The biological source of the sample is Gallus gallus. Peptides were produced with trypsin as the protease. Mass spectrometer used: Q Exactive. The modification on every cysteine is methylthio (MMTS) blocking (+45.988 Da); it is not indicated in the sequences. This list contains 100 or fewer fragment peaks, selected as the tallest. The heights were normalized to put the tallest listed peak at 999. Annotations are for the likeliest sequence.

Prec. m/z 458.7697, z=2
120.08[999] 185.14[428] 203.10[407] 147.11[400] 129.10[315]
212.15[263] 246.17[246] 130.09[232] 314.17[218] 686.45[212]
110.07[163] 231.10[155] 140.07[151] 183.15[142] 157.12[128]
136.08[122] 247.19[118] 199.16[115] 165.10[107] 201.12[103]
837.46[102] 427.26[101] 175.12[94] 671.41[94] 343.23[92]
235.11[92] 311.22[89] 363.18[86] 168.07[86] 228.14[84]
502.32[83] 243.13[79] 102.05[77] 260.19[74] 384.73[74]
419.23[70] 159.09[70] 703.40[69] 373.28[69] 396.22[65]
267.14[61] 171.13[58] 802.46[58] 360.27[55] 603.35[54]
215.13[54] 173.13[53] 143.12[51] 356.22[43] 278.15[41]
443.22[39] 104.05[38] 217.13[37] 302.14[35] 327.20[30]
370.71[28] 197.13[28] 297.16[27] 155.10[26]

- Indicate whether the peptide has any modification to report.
  No.

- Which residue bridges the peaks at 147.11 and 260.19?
  Gap: 113.08 | Match: leucine or isoleucine (L/I) | Residue mass: 113.08

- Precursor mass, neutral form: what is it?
  It comes to 915.525 Da, via (m/z − 1.00728) × 2.

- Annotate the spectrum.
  {"147.11": "y1", "260.19": "y2", "373.28": "y3", "502.32": "y4", "686.45": "y6", "231.10": "b2", "302.14": "b3", "130.09": "y1-NH3", "203.10": "a2", "314.17": "int EAI", "356.22": "int IEL", "427.26": "int AIEL", "443.22": "int EAIE"}

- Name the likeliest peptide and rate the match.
  #1 TEAIELIK 99%

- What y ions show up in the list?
  y1, y2, y3, y4 and y6.

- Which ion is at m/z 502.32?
  For m/z 502.32, the assignment is y4: the last 4 residues (ELIK), charge 1+.

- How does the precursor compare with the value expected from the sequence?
  Using the theoretical m/z of 458.7711, one obtains an error of -3.1 ppm.

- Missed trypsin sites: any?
  Zero.